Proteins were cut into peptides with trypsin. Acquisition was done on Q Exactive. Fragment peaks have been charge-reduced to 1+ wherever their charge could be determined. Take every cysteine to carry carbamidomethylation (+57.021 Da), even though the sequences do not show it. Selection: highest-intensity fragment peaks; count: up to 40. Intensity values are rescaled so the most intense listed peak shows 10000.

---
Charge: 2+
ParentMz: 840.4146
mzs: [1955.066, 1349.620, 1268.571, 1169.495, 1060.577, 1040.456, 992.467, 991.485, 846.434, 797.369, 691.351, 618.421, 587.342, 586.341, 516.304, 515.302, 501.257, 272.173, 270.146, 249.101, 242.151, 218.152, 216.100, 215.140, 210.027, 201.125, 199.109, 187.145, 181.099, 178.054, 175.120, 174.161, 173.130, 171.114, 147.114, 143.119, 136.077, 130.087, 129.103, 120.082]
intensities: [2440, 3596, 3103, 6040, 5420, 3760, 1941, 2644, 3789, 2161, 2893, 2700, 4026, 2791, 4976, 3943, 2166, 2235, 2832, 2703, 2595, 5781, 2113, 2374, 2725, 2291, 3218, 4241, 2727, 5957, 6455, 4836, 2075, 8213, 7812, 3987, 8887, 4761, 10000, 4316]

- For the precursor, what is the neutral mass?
  It comes to 1678.815 Da, via (m/z − 1.00728) × 2.

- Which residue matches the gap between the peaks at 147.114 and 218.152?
  A gap of 71.038 fits alanine (A), residue mass 71.037.

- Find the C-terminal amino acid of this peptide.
  Lysine, i.e. K.

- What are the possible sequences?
    GLATQAFHYCEAIAK	firm

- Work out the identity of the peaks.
  120.08 -> F immonium, 129.10 -> y1-H2O+, 130.09 -> y1-NH3+, 136.08 -> Y immonium, 143.12 -> a2+, 147.11 -> y1+, 171.11 -> b2+, 201.13 -> y2-NH3+, 218.15 -> y2+, 242.15 -> b3+, 691.35 -> y6+